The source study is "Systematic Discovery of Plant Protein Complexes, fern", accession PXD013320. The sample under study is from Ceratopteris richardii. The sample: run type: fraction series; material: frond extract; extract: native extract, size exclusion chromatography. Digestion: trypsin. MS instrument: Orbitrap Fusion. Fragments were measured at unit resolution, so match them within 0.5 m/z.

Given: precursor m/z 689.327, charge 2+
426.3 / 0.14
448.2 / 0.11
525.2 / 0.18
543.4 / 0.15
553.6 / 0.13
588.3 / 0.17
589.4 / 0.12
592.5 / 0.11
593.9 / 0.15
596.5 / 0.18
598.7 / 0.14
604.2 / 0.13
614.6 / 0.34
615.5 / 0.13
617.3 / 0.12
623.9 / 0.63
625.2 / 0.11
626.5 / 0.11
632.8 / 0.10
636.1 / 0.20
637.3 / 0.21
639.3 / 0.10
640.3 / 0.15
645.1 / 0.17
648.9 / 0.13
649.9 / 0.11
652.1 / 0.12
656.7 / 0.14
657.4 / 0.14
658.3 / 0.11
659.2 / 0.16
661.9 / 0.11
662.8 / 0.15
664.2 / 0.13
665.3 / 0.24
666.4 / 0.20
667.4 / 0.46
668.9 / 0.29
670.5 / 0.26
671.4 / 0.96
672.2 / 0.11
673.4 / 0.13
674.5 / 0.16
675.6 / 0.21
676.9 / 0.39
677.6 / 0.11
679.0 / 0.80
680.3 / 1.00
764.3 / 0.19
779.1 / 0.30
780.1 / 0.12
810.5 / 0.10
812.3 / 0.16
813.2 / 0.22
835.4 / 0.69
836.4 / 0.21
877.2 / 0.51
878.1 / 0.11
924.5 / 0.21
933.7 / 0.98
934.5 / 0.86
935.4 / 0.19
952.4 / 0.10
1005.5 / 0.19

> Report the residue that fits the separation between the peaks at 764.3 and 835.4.
Gap of 71.1 observed, consistent with residue mass 71.0 for alanine (A).

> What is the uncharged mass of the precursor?
It comes to 1376.639 Da, via (m/z − 1.00728) × 2.

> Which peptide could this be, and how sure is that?
EAATAVAM[+15.9949]YHNAL [0.99]

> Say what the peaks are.
617.3 -> y5 | 764.3 -> y6 | 835.4 -> y7 | 934.5 -> y8 | 1005.5 -> y9 | 924.5 -> b9 | 623.9 -> b12^2 | 426.3 -> b5-18 | 680.3 -> precursor-18^2 | 836.4 -> y7 isotope | 935.4 -> y8 isotope

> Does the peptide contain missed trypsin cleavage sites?
No, none.